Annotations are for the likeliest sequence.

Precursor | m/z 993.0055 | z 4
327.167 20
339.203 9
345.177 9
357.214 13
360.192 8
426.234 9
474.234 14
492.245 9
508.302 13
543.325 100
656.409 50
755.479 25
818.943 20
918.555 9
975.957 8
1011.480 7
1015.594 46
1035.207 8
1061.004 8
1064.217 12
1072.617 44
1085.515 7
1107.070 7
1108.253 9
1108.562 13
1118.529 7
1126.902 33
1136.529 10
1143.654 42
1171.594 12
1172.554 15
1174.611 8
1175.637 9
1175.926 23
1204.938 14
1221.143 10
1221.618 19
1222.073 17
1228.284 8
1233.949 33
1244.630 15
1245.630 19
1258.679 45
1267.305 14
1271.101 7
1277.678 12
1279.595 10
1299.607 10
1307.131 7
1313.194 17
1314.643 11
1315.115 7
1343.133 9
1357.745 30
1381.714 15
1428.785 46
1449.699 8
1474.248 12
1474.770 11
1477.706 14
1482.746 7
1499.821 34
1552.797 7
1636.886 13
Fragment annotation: 339.203 = b4-H2O | 345.177 = AVSS internal | 357.214 = b4 | 360.192 = PYV internal | 426.234 = b5-H2O | 508.302 = y9++ | 543.325 = y5 | 656.409 = y6 | 755.479 = y7 | 818.943 = y16++ | 1015.594 = y9 | 1035.207 = y31+++ | 1064.217 = y32+++ | 1072.617 = y10 | 1107.070 = y22++ | 1118.529 = b12-H2O | 1126.902 = y34+++ | 1143.654 = y11 | 1171.594 = y23++ | 1175.926 = y35+++ | 1204.938 = y36+++ | 1233.949 = y37+++ | 1258.679 = y12 | 1277.678 = y25++ | 1313.194 = y26++ | 1357.745 = y13 | 1381.714 = y27++ | 1428.785 = y14 | 1474.248 = y29++ | 1477.706 = b31++ | 1499.821 = y15 | 1636.886 = y16
Top candidate: VAVSSFGMSGVNAHALVEAYAEAAHAAVDAGPYVLPLSAR
Estimated confidence: very strong, 99%
Modified residues: none
Molecular formula: C177H274N48O54S
Monoisotopic mass: 3967.9891 Da
Mass error: +1.0 ppm
Matched intensity: 69%
Cleavages seen: 23 of 39
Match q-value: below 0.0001
Source protein: Polyketide synthase type I (MXAN_4300, Q1D4E8)
Position in protein: 444-483
Organism: Myxococcus xanthus
Observed mass: 3967.993 Da

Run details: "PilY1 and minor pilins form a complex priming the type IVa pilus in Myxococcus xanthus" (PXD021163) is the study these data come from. The sample originates from Myxococcus xanthus DK 1622. Cells lysed in 2% SLS at 95 °C, reduced (TCEP), alkylated (iodoacetamide), acetone precipitated, trypsin digested, C18 desalted; nanoLC C18 120 min gradient on Q Exactive Plus, data-dependent MS/MS, label-free quantification (iBAQ). Peptides were generated by digestion with trypsin.